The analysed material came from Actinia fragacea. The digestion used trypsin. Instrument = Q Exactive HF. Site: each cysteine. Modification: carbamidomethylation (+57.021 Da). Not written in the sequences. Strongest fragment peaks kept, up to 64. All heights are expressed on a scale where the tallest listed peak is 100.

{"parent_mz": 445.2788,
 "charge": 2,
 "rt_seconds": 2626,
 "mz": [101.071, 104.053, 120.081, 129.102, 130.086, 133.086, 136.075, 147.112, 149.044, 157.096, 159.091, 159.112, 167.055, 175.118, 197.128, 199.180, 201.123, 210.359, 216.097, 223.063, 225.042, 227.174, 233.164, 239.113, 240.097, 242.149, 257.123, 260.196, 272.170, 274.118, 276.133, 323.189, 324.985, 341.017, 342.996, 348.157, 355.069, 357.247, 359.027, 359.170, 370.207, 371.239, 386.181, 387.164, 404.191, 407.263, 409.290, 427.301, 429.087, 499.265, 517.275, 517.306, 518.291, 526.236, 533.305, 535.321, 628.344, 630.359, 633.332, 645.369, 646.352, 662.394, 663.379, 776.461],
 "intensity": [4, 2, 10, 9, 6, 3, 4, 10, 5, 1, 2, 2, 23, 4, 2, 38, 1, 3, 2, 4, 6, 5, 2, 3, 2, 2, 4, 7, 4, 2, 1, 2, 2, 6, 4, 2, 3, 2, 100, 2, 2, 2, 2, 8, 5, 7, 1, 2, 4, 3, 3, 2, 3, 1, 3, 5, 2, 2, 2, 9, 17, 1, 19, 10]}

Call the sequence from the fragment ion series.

The neutral mass calculated from the precursor m/z 445.2788 and charge 2+ is 888.543 Da.

With water plus a proton (19.018) as the starting point, the y ladder from the C-terminus reads:
y1 147.112: +128.094 = K
y2 260.196: +113.084 = L/I
y3 407.263: +147.067 = F
y4 535.321: +128.058 = Q
y5 663.379: +128.058 = Q
y6 776.461: +113.082 = L/I
Last y ion to whole peptide (MH+): 113.09 = L/I

b ladder, read from the N-terminal end, beginning with a proton (1.007):
b2 227.174: +226.167 = perhaps L/I + L/I
b ion 630.359: +403.185 = an unread stretch
Delta (MH+ - H2O - last b): 241.18 = perhaps K + L/I (order unknown)

The matched peptide reads LIQQFLK and has a calculated mass of 888.543 Da. The mass differences alone cannot distinguish L from I.

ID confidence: 0.99
Annotation:
147.11: y1
260.20: y2
407.26: y3
535.32: y4
663.38: y5
776.46: y6
227.17: b2
630.36: b5
129.10: y1-H2O
130.09: y1-NH3
518.29: y4-NH3
646.35: y5-NH3
199.18: a2
370.21: internal IQQ
404.19: internal QQF
517.28: internal IQQF
101.07: imm. Q
120.08: imm. F